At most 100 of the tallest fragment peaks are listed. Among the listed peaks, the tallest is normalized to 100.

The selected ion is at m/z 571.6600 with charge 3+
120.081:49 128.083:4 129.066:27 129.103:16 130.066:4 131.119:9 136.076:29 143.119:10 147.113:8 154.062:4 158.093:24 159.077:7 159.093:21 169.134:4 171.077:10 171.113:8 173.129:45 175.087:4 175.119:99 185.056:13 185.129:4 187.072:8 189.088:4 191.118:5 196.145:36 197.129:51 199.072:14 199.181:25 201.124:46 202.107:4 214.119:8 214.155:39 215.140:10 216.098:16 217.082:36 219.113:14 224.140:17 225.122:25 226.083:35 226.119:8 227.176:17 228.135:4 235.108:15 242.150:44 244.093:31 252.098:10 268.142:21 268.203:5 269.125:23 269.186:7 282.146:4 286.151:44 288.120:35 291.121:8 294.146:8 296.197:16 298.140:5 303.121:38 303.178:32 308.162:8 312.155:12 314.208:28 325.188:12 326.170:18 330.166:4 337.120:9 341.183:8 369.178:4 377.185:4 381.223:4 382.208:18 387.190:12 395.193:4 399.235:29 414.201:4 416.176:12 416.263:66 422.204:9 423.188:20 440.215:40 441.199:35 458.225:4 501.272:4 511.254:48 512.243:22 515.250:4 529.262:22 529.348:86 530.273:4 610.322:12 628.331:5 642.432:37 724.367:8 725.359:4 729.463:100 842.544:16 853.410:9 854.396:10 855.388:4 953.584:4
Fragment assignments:
175.119  y1
303.178  y2
416.263  y3
529.348  y4
642.432  y5
729.463  y6
842.544  y7
242.150  b2
458.225  b4
529.262  b5
628.331  b6
158.093  y1-NH3
286.151  y2-NH3
399.235  y3-NH3
953.584  y8-H2O
224.140  b2-H2O
225.122  b2-NH3
325.188  b3-H2O
326.170  b3-NH3
440.215  b4-H2O
441.199  b4-NH3
511.254  b5-H2O
610.322  b6-H2O
724.367  b7-H2O
853.410  b8-H2O
854.396  b8-NH3
214.155  a2
143.119  internal AV-CO
159.077  internal DA-CO
171.113  internal AV
173.129  internal LS-CO
187.072  internal DA
189.088  internal TD-CO
197.129  internal IT-H2O
199.072  internal TD-H2O
199.181  internal LI-CO
201.124  internal LS
214.119  internal VN
215.140  internal IT
216.098  internal NE-CO
217.082  internal TD
226.083  internal NE-H2O
227.176  internal LI
244.093  internal NE
288.120  internal TDA
296.197  internal LSL-H2O
312.155  internal ITD-H2O
314.208  internal LSL
330.166  internal ITD
387.190  internal TDAV
414.201  internal AVNE
Peptide call: QITDAVNELSLILQR [99%]
Formula: C74H129N21O25; Theoretical neutral mass: 1711.9468 Da; Mass error: +6.6 ppm; Matched intensity: 71%; Backbone bonds with an ion: 11 of 14; Species: Homo sapiens

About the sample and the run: This one is from Homo sapiens. Experimental condition: material: urinary exosomes. Proteins were subjected to digestion with trypsin. Fragmentation technique: HCD.